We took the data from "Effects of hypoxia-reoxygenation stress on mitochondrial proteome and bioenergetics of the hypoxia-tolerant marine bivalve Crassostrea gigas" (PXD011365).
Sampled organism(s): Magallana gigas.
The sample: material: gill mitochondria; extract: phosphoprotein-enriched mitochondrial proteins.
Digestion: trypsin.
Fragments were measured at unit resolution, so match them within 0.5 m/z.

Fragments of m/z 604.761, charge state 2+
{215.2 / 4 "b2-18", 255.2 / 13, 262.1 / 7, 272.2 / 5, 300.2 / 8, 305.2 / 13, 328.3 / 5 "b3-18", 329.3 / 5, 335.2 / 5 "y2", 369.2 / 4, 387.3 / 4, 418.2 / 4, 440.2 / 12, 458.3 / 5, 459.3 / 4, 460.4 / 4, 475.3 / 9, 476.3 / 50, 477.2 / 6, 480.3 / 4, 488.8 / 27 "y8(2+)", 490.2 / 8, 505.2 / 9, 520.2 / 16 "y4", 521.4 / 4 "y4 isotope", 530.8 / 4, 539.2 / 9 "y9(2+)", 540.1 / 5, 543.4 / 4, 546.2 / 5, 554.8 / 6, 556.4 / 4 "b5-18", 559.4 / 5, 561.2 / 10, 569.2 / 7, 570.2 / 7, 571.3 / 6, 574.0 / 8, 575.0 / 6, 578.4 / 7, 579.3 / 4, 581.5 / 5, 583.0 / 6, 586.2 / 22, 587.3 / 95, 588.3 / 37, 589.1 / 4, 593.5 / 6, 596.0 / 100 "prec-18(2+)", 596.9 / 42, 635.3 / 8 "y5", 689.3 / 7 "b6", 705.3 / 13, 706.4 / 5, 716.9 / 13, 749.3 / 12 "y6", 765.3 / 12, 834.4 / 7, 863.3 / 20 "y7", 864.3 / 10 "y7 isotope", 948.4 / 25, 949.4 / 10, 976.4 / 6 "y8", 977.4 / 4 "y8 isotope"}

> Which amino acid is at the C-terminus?
R, arginine.

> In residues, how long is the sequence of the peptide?
10 residues.

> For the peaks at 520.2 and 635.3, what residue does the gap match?
The step is 115.1; aspartate (D) has residue mass 115.0 and matches it.

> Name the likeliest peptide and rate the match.
1) MTINNDGQC[Carbamidomethyl]R	99%

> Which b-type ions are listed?
b6.

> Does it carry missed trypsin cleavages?
No missed cleavages.

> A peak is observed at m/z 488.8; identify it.
The peak at m/z 488.8 comes from y8(2+), that is, the last 8 residues (INNDGQCR), charge 2+.

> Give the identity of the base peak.
The m/z 596.0 peak is prec-18(2+), meaning the whole peptide after loss of water.